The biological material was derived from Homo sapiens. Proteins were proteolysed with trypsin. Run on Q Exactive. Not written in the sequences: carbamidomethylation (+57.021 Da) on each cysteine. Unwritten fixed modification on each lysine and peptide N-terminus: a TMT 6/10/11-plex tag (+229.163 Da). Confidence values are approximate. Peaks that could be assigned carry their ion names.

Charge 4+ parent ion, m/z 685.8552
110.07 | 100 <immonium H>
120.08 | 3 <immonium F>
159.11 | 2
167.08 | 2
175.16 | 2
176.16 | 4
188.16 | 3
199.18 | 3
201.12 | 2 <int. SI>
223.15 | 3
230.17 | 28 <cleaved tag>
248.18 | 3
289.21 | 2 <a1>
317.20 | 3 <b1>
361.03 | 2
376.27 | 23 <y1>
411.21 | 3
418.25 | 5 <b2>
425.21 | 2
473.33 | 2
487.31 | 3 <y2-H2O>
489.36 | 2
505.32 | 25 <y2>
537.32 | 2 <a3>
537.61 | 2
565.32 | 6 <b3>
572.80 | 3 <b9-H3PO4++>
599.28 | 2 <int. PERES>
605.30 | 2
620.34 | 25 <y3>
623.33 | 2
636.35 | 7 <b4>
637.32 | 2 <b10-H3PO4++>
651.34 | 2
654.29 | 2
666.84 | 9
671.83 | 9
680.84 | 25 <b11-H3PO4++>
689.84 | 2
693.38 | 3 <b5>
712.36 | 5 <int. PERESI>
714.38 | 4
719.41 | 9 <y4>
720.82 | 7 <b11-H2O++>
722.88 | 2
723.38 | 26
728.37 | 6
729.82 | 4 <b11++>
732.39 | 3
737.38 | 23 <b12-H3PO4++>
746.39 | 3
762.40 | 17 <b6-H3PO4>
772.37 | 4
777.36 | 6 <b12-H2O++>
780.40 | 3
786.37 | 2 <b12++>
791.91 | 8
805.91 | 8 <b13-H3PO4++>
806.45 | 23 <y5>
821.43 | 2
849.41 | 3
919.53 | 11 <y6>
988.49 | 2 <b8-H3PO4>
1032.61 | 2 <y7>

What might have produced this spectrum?
STFAGS(ph)PERESIHILSVDEK
Certainty: 0.98

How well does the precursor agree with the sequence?
From the calculated m/z, 685.8544, an error of +1.1 ppm follows.

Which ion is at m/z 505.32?
The peak at m/z 505.32 is y2: the last 2 residues (EK), charge 1+.

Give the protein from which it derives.
CWF19-like protein 2 (CWF19L2, Q2TBE0), residues 474 to 493.

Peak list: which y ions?
y1, y2, y3, y4, y5, y6 and y7.